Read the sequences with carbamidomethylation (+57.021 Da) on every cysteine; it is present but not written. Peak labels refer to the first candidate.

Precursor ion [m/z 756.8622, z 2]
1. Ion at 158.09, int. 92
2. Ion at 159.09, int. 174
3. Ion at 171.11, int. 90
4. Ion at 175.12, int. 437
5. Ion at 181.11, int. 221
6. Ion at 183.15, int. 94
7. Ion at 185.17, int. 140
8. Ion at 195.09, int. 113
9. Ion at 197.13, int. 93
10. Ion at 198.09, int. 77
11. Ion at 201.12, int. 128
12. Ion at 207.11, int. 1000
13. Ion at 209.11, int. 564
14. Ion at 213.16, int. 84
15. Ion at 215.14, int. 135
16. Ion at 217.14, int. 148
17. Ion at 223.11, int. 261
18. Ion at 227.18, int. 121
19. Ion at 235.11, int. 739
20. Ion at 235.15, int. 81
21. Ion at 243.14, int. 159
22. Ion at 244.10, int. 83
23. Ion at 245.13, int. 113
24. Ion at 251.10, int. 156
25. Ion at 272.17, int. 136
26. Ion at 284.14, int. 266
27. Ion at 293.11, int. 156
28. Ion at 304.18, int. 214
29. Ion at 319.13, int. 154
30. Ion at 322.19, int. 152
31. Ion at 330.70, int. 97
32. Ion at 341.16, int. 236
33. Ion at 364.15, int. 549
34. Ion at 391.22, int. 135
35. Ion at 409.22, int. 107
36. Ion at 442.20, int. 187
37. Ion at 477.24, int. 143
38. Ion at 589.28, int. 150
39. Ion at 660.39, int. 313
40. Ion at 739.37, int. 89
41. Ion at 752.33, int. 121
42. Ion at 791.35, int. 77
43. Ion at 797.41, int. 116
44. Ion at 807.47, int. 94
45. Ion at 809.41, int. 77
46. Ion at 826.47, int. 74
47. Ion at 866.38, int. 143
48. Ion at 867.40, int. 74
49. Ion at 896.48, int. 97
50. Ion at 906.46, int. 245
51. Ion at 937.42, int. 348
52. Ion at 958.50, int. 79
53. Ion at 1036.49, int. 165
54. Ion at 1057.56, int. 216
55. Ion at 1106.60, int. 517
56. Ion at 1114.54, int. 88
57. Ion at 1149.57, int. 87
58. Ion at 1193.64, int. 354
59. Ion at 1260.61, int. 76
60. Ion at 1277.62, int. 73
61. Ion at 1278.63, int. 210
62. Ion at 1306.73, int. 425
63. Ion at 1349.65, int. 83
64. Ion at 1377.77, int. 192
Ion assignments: 284.14 is y2, 341.16 is y3, 442.20 is y4, 589.28 is y5, 752.33 is y6, 866.38 is y7, 937.42 is y8, 1036.49 is y9, 1149.57 is y10, 1278.63 is y11, 235.11 is b2, 364.15 is b3, 477.24 is b4, 1260.61 is y11-H2O, 207.11 is a2
Assignment: AYELVANYFTGHQ
Chance of being right: 0.99
Modifications: none; Formula: C70H97N17O21; Theoretical neutral mass: 1511.7045 Da; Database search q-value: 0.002; Observed mass: 1511.710 Da

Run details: Organism of origin: Bombyx mori. Protease for the digest: trypsin. Peptides were fragmented with HCD and the spectra were recorded on Orbitrap Exploris 480.